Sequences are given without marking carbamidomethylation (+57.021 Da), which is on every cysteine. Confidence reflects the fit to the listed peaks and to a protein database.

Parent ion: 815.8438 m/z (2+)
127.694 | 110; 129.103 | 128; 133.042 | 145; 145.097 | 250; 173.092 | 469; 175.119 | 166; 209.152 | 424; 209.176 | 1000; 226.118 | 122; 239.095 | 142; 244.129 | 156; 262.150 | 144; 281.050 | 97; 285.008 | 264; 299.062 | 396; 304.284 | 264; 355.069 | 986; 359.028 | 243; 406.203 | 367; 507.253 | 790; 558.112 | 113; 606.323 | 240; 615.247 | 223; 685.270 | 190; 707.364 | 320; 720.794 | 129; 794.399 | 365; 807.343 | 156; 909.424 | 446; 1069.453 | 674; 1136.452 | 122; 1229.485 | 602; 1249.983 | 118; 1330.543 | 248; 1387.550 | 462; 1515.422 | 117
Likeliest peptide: TAAGTCCDSTVTGSSR (0.99)
Mods: only the fixed ones
Formula: C60H103N21O28S2
Explained intensity: 58%
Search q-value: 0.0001
From protein: AP2 domain transcription factor AP2VIII-4 (TGGT1_272710, S7V398)
Neutral mass: 1629.673 Da
Residues the ladder does not order: T1-A2, G13-S14
Interpreted peaks:
133.04	C(cam) immonium
145.10	a2
173.09	b2
175.12	y1
226.12	b3-H2O
244.13	b3
262.15	y2
406.20	y4
507.25	y5
606.32	y6
615.25	y11++
685.27	y13-H2O++
707.36	y7
720.79	y14-H2O++
794.40	y8
909.42	y9
1069.45	y10
1229.49	y11
1330.54	y12
1387.55	y13

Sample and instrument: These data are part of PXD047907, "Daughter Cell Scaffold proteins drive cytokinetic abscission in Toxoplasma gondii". Organism of origin: Toxoplasma gondii GT1. enzyme=trypsin. Measured on Q Exactive.